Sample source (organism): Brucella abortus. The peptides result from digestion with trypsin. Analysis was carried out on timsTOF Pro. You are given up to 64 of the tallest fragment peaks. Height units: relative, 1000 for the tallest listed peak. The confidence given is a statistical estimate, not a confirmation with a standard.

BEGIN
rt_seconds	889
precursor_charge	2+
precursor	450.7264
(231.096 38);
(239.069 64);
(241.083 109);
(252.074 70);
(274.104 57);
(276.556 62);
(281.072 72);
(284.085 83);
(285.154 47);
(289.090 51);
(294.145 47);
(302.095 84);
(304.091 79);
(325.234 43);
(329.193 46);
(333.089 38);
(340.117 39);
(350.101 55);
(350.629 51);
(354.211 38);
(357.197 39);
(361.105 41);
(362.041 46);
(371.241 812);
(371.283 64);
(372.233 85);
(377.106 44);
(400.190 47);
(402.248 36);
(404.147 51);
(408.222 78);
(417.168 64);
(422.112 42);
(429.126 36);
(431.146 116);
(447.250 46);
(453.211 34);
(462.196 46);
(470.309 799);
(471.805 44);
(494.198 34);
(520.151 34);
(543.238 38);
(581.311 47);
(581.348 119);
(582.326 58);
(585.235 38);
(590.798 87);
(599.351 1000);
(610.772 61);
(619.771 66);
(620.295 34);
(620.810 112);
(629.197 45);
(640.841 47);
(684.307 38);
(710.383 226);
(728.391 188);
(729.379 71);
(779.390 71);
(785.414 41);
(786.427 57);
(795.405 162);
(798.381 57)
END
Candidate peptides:
1. DGEEVPVR [99%]
Elemental formula: C37H61N11O15 | Monoisotopic mass: 899.4349 Da | Source protein: 3,4-dihydroxy-2-butanone 4-phosphate synthase (ribB, Q2YMF7) | Observed mass: 899.438 Da
Peak labels: 274.10 is a3; 284.09 is b3-H2O; 302.10 is b3; 354.21 is y3-NH3; 371.24 is y3; 431.15 is b4; 470.31 is y4; 581.35 is y5-H2O; 582.33 is y5-NH3; 599.35 is y5; 710.38 is y6-H2O; 728.39 is y6; 785.41 is y7